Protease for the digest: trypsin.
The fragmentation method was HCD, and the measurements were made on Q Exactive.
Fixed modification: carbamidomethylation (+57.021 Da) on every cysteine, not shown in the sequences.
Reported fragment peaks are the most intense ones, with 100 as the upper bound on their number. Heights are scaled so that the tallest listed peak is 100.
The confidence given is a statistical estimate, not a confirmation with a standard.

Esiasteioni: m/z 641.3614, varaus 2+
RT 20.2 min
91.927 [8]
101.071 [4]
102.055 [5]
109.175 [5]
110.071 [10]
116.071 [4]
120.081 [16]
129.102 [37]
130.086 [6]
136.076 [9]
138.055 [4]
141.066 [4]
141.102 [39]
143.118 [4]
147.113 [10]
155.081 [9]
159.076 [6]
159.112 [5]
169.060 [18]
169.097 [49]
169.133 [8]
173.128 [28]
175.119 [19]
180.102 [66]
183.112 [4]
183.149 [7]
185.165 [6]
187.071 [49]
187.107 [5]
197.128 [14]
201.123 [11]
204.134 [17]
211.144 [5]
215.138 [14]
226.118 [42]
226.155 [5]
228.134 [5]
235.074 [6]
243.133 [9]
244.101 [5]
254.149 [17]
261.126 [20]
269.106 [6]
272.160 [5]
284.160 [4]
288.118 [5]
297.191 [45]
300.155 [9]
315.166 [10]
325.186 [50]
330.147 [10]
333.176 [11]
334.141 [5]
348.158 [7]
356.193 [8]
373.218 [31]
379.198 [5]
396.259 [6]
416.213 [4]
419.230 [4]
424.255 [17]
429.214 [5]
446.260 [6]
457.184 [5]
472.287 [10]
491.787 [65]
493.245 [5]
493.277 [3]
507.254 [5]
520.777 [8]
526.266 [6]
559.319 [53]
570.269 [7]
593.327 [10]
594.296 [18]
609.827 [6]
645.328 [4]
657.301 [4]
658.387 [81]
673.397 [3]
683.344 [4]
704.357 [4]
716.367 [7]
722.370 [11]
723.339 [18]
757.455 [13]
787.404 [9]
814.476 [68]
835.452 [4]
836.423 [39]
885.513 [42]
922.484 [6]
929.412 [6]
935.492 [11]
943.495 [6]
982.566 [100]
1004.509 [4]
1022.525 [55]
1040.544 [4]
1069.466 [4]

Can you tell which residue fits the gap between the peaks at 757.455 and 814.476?
Observed 57.021, residue mass 57.021, matched to glycine (G).

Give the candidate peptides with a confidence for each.
- EGIPAGVVSVPTR (almost certain, 99%)

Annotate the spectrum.
| m/z | ion |
|---|---|
| 982.566 | y10 |
| 658.387 | y6 |
| 814.476 | y8 |
| 491.787 | y10^2 |
| 559.319 | y5 |
| 325.186 | int PAGV |
| 187.071 | b2 |
| 885.513 | y9 |
| 226.118 | int PAG |
| 373.218 | y3 |
| 175.119 | y1 |
| 169.060 | b2-18 |
| 424.255 | int PAGVV |
| 757.455 | y7 |
| 472.287 | y4 |
| 300.155 | b3 |
| 356.193 | y3-17 |
| 159.076 | a2 |
| 272.160 | a3 |
| 379.198 | b4-18 |
| 102.055 | a1 |
| 228.134 | int AGV |
| 507.254 | b6-18 |
| 284.160 | int SVP |

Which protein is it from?
M42 family peptidase (DNK57_01940, A0A842YJD1, Methanothermobacter thermautotrophicus), residues 300 to 312 (not unique: other genes encoding it, 1).

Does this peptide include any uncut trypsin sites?
Count: 0.